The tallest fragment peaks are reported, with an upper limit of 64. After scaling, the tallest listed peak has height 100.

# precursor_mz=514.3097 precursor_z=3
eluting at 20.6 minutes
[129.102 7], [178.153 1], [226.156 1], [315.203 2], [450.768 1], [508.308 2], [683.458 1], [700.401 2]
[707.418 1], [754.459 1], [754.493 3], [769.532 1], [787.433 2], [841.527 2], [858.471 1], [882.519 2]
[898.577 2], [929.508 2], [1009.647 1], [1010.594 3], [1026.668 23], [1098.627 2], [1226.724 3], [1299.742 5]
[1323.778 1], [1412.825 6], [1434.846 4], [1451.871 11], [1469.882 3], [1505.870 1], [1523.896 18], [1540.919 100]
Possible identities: {"KLNKKAASGEAKPKA": 0.99}
Modified residues: none | Theoretical neutral mass: 1539.9097 Da | Explained intensity: 69% | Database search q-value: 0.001 | Measured neutral mass: 1539.907 Da | Order not fixed by the main ion series: N3-K5, G9-A11
Annotation: 1540.919 p; 1451.871 b14; 1412.825 y14; 1299.742 y13; 1434.846 b14-NH3; 1226.724 b12; 754.493 b7; 787.433 y8; 700.401 y7; 508.308 p-H2O^3+; 315.203 y3; 1098.627 b11; 841.527 b8; 929.508 y10; 683.458 b6; 1323.778 b13; 858.471 y9

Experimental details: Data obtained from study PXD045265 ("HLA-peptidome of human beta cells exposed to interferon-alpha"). The analysed material came from Homo sapiens. Recorded for this sample: strain: ECN90 beta-cell line; material: pancreatic beta cells; treatment: interferon-alpha; fraction: odd HPLC fractions pool. Protease: none. The instrument used was Q Exactive HF.